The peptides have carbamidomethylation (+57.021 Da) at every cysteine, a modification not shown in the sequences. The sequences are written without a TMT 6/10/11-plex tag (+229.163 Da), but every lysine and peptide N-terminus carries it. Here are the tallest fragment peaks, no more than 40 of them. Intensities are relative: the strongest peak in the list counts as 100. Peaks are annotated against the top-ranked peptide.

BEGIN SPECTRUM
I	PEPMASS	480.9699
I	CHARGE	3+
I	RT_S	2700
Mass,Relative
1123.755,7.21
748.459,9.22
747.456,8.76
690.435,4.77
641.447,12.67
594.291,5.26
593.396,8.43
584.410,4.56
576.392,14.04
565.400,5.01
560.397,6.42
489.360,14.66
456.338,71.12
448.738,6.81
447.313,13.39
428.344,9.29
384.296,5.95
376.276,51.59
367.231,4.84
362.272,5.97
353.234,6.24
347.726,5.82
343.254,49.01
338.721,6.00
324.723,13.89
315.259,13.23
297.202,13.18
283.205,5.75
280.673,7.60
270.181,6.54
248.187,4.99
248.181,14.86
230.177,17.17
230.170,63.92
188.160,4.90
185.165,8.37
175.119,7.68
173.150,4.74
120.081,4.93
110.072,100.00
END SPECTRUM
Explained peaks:
376.28  y1
489.36  y2
576.39  y3
690.44  y4
747.46  y5
343.25  b1
456.34  b2
593.40  b3
297.20  b3(2+)
347.73  b4(2+)
338.72  b4-H2O(2+)
367.23  b5-H2O(2+)
315.26  a1
428.34  a2
565.40  a3
110.07  imm. H
230.17  cleaved tag
Candidates, best first: {"LLHTGNSLK": "50%", "LLHTGNSIK": "50%"}
Observed mass: 1439.888 Da

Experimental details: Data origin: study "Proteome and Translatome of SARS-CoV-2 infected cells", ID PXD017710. Organism(s): Homo sapiens. Recorded for this sample: run type: fraction series; material: cells; fraction: 8. Cleaved with trypsin. Mass spectrometer Q Exactive HF, fragmentation HCD.